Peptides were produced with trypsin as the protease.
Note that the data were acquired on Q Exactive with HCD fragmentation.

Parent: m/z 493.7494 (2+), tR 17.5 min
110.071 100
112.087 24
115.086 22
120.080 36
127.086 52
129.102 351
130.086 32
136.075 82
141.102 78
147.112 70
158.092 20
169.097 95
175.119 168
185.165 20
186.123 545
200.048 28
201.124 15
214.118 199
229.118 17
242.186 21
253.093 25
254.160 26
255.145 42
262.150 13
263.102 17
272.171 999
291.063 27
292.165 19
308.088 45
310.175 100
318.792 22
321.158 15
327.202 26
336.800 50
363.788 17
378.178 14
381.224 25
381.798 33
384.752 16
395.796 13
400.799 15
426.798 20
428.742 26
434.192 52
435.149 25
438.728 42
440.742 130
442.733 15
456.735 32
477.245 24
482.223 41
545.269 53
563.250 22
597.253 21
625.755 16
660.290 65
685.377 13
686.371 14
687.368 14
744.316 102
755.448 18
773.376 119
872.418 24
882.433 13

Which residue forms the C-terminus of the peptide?
Arginine (R).

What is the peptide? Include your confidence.
NVIDSADPR (near certain)

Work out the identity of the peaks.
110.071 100 n/a
112.087 24 imm(R-17)
115.086 22 n/a
120.080 36 n/a
127.086 52 n/a
129.102 351 n/a
130.086 32 n/a
136.075 82 n/a
141.102 78 n/a
147.112 70 n/a
158.092 20 y1-17
169.097 95 n/a
175.119 168 y1
185.165 20 n/a
186.123 545 a2
200.048 28 n/a
201.124 15 int ID-28
214.118 199 b2
229.118 17 int ID
242.186 21 n/a
253.093 25 n/a
254.160 26 y2-18
255.145 42 y2-17
262.150 13 n/a
263.102 17 n/a
272.171 999 y2
291.063 27 n/a
292.165 19 n/a
308.088 45 n/a
310.175 100 b3-17
318.792 22 n/a
321.158 15 n/a
327.202 26 b3
336.800 50 n/a
363.788 17 n/a
378.178 14 n/a
381.224 25 n/a
381.798 33 n/a
384.752 16 n/a
395.796 13 n/a
400.799 15 n/a
426.798 20 n/a
428.742 26 n/a
434.192 52 n/a
435.149 25 n/a
438.728 42 n/a
440.742 130 n/a
442.733 15 n/a
456.735 32 n/a
477.245 24 n/a
482.223 41 n/a
545.269 53 y5
563.250 22 n/a
597.253 21 n/a
625.755 16 n/a
660.290 65 y6
685.377 13 n/a
686.371 14 n/a
687.368 14 n/a
744.316 102 n/a
755.448 18 n/a
773.376 119 y7
872.418 24 n/a
882.433 13 n/a

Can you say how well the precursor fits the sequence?
Error in ppm: +1.4 (calculated m/z 493.7487).

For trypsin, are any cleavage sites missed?
No missed sites.

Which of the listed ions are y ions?
y1, y2, y5, y6 and y7.

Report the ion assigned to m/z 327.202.
The ion at m/z 327.202 is b3, corresponding to the first 3 residues (NVI), charge 1+.